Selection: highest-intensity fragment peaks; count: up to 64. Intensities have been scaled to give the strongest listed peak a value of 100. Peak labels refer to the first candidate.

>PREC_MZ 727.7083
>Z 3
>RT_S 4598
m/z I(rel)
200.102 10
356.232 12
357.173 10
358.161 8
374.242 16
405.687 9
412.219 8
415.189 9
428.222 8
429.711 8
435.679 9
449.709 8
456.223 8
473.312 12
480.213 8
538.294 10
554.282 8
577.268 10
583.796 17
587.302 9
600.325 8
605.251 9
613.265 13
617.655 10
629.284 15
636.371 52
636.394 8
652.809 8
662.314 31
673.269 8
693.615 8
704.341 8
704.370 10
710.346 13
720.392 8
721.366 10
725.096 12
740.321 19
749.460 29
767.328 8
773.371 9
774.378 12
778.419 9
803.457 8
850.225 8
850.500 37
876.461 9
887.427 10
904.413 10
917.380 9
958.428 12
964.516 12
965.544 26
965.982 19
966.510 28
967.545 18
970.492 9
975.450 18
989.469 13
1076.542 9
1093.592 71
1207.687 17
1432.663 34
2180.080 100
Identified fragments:
y4: 374.242
y5 +V: 473.312
y6 +Y: 636.371
y7 +L: 749.460
y8 +T: 850.500
y9 +D: 965.544
y10 +Q: 1093.592
b5: 629.284
b7 +FQ: 904.413
b8 +A: 975.450
b12: 1432.663
b13++ +L: 773.371
y10-NH3: 1076.542
y10-H2O++: 538.294
b8-NH3: 958.428
Hits:
- NQKEEFQALQDTLYVLGGK | 0.99
Mods: none
Chemical formula: C97H153N25O32
Theoretical neutral mass: 2180.1113 Da

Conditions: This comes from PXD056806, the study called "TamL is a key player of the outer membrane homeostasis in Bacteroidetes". Species: Flavobacterium johnsoniae. Recorded for this sample: medium: CYE medium. Enzyme used for proteolysis: trypsin. Source instrument: timsTOF Pro.